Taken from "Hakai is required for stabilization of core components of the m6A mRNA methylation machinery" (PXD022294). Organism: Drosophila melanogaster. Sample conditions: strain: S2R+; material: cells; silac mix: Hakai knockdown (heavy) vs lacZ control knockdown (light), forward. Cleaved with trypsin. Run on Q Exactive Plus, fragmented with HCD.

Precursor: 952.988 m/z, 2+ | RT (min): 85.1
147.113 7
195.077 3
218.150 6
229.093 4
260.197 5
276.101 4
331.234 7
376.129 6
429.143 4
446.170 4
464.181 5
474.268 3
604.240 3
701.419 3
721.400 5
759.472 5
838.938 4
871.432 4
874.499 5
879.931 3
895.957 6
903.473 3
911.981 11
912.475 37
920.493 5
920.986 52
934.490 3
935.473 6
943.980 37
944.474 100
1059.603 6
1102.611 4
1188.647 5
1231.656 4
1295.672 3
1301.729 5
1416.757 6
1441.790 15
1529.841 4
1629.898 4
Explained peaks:
y1 147.113
y2 218.150
y3 331.234
y6 701.419
y9 1059.603
y10 1188.647
y11 1301.729
y12 1416.757
y13 1529.841
y14++ 838.938
y15++ 895.957
b2 229.093
b3 376.129
b5 604.240
b15++ 879.931
precursor-CH4SO++ 920.986
precursor-H2O++ 943.980
precursor-NH3++ 944.474
Proposed peptide: NNM(ox)LDLEETKQEILAK 0.99
PTMs: oxidation on M3
Monoisotopic mass: 1903.9561 Da
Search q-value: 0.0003
Measured neutral mass: 1903.961 Da
Residues the ladder does not order: E8-K10, Q11-I13
Probably co-isolated: QM(ox)STPIELDDRETLIK/2 at m/z 952.99, with y2 260.197, b2 276.101, b4 464.181, y6 759.472, y7 874.499, y9 1102.611, y10 1231.656, y12 1441.790